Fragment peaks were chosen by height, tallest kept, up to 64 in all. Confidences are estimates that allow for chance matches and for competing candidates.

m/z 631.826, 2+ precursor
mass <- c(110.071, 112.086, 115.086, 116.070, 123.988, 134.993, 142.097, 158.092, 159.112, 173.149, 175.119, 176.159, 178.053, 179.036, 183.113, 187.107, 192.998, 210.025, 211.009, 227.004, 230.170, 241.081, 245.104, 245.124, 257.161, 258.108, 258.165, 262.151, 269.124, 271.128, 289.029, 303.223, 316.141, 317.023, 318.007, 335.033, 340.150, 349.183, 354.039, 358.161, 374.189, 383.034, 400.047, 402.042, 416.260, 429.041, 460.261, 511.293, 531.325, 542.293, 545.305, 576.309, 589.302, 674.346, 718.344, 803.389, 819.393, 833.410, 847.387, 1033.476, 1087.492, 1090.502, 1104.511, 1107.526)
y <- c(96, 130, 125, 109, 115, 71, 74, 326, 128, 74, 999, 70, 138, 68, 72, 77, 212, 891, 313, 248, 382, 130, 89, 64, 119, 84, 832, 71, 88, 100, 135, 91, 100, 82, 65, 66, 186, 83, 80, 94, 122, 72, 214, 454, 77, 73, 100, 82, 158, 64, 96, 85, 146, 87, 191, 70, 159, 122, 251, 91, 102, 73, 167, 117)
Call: [TMT6plex]-TEEEELQR
Estimated probability: 0.99
Monoisotopic mass: 1261.6353 Da | Explained intensity: 30% | Cleavages seen: 5 of 7 | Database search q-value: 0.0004 | Source protein: Outer kinetochore KNL1 complex subunit KNL1 (KNL1, Q8NG31) | Residues: 2090-2097 | Precursor neutral mass: 1261.637 Da | Order not shown by the fragments: T1-E2, L6-Q7
Peak assignments:
- 175.12: y1
- 416.26: y3
- 545.31: y4
- 674.35: y5
- 803.39: y6
- 460.26: b2
- 589.30: b3
- 718.34: b4
- 847.39: b5
- 158.09: y1-NH3
- 303.22: a1
- 819.39: a5
- 112.09: Imm-R-NH3
- 230.17: intact tag

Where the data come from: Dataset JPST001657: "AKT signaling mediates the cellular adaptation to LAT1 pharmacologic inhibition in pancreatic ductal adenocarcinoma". The sample originates from Homo sapiens. The sample: strain: MIA PaCa-2; material: cells. Enzymatic digestion was performed using trypsin. Recorded on Q Exactive.